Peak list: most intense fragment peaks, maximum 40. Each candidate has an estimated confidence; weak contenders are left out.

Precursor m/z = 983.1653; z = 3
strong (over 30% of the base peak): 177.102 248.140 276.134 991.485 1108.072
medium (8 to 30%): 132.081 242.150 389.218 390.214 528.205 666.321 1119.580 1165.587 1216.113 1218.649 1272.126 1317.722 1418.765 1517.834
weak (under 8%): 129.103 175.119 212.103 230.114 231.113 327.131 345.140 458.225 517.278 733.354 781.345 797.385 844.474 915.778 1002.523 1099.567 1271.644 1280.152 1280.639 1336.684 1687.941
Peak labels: [(175.119, "y1"), (177.102, "a1"), (212.103, "internal-PN"), (230.114, "internal-QT"), (242.150, "internal-IQ"), (248.140, "a2"), (276.134, "b2"), (327.131, "internal-DPN"), (345.140, "internal-QTD"), (389.218, "b3"), (390.214, "y3"), (458.225, "internal-IQTD"), (517.278, "b4"), (528.205, "internal-PNSND"), (666.321, "y5"), (733.354, "b6"), (781.345, "y6"), (844.474, "y15^2"), (991.485, "y8"), (1002.523, "y18^2"), (1099.567, "y20-NH3^2"), (1108.072, "y20^2"), (1119.580, "y9"), (1165.587, "y21^2"), (1216.113, "y22^2"), (1218.649, "y10"), (1317.722, "y11"), (1336.684, "y24^2"), (1418.765, "y12"), (1517.834, "y13"), (1687.941, "y15")]
Rank 1: [Carbamidomethyl]-FAIQTDPNSNDGLVTVVKPIDFETNR (likely, 70%)

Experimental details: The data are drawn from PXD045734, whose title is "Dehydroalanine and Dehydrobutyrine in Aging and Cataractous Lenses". organism=Homo sapiens. Experimental condition: material: lens fiber cells; extract: urea-insoluble fraction. The enzyme used for digestion was trypsin. Tandem mass spectra were obtained on Q Exactive by means of HCD fragmentation.